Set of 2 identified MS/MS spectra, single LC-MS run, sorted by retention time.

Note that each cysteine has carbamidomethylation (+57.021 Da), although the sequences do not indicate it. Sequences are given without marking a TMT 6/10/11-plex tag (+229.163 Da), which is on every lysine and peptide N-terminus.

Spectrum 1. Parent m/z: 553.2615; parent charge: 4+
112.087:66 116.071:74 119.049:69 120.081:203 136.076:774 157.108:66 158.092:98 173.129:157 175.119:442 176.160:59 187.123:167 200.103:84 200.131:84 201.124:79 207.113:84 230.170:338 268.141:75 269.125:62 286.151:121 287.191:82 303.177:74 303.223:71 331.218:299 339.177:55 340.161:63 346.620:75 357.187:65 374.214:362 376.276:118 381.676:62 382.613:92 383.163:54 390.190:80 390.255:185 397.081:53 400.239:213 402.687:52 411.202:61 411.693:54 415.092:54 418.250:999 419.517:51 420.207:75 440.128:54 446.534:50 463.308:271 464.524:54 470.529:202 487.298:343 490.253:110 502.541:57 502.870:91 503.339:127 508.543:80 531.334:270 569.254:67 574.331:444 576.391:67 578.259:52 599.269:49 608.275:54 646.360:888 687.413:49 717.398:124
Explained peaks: y1 = 175.119, y2 = 303.177, y3 = 374.214, y4 = 487.298, y5 = 574.331, y6 = 687.413, y10(2+) = 608.275, b1 = 331.218, b2 = 418.250, b3 = 531.334, b4 = 646.360, b5 = 717.398, y1-H2O = 157.108, y1-NH3 = 158.092, y2-NH3 = 286.151, y3-NH3 = 357.187, y10-H2O(2+) = 599.269, b2-H2O = 400.239, a1 = 303.223, a2 = 390.255, a3 = 503.339, int(SI-CO) = 173.129, int(AQ) = 200.103, int(SI) = 201.124, int(NFD(ca)) = 415.092, imm(R-NH3) = 112.087, imm(F) = 120.081, imm(Y) = 136.076, tag ion = 230.170
What it could be: {"TSIDAYDNFDNISLAQR with a calcium ion in place of two protons (+37.947 Da); the site is not settled": "90%"}

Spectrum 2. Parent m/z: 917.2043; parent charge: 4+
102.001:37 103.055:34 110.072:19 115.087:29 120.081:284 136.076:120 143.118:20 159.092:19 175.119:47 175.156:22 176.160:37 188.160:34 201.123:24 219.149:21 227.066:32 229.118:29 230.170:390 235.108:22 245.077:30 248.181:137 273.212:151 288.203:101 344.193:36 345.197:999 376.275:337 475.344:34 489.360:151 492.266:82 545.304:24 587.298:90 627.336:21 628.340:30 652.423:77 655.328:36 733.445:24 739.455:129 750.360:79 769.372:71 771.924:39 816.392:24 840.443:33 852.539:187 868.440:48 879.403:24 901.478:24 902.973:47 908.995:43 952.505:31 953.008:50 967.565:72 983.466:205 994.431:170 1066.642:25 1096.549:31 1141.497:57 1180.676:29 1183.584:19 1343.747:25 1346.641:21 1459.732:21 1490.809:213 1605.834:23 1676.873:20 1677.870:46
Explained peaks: y1 = 175.119, y2 = 288.203, y5 = 545.304, b1 = 345.197, b4 = 587.298, b5 = 750.360, b6 = 879.403, b7 = 994.431, b8 = 1141.497, y6-CH4SO = 628.340, imm(F) = 120.081, imm(Y) = 136.076, tag ion = 230.170
What it could be: {"DQGGYEDFVEGLRVFDKEGN(deam)GTVM(ox)GAELR picked at isotope +2": "85%"}

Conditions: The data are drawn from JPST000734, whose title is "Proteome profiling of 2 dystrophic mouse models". Sample from Mus musculus. Experimental condition: strain: C57BL/6 background; material: tibialis anterior muscle; health: mixed: healthy and Duchenne muscular dystrophy models; time: 16 weeks of age; multiplexed genotypes: wild type, mdx, mdx52 (3 mice each); fraction: IEF fraction 10. Cleavage enzyme: trypsin. Precursors were fragmented using HCD; instrument: Q Exactive.